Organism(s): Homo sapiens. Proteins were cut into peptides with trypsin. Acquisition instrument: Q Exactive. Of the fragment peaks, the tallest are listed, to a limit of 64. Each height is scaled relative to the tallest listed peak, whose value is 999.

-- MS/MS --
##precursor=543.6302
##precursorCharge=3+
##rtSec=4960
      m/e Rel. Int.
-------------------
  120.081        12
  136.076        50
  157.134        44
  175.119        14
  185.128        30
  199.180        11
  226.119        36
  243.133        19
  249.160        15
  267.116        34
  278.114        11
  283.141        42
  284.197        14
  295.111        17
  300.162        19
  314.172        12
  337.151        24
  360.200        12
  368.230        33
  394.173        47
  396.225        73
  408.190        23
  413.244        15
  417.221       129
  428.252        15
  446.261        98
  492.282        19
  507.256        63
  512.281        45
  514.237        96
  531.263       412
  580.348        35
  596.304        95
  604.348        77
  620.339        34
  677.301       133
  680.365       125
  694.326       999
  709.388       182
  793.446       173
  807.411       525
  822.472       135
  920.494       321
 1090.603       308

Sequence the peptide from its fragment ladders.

The precursor is at m/z 543.6302, its charge is 3+, and its neutral mass is 1627.869 Da.

Take water plus a proton (19.018) as the start and read the y series from the C-terminus:
y1 175.119: +156.101 = R
y3 360.200: +185.081 = perhaps A + N, or G + Q (order unknown)
y4 417.221: +57.021 = G
y5 531.263: +114.042 = N
y6 694.326: +163.063 = Y
y7 807.411: +113.085 = L/I
y8 920.494: +113.083 = L/I
y10 1090.603: +170.109 = perhaps A + V, or G + L/I (order unknown)
Last y ion to MH+: 538.27 = residues left unassigned

b series (read from the N-terminus; start 1.007, a proton):
b2 185.128: +184.121 = perhaps A + L/I (order unknown)
b3 314.172: +129.044 = E
b? 596.304: +282.132 = residues left unassigned
b? 709.388: +113.084 = L/I
b? 822.472: +113.084 = L/I

From b 314.172, y 1090.603 and the neutral mass: 225.11 = perhaps P + Q (order unknown)
From b 596.304, y 1090.603 and the neutral mass: 57.02 = G

Partial sequence: [184.121 Da]E[225.11 Da]GLLLYNG[185.081 Da]R. I and L are not distinguished.

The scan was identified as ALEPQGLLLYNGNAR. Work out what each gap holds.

The gap of 184.121 is AL, calculated 184.121.
The gap of 225.11 is PQ, calculated 225.111.
The gap of 185.081 is NA, calculated 185.080.
Its calculated mass is 1627.868 Da, and the precursor gives 1627.869.

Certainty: 99%
Fragment matches: Imm-Y at 136.08, a2 at 157.13, y1 at 175.12, b2 at 185.13, internal-PQ at 226.12, internal-LE at 243.13, internal-YN at 278.11, internal-PQG at 283.14, internal-GLL at 284.20, b3 at 314.17, y3 at 360.20, internal-PQGL at 396.23, y4 at 417.22, y5-NH3 at 514.24, y5 at 531.26, b6 at 596.30, y6-NH3 at 677.30, y6 at 694.33, b7 at 709.39, y7 at 807.41, b8 at 822.47, y8 at 920.49, y10 at 1090.60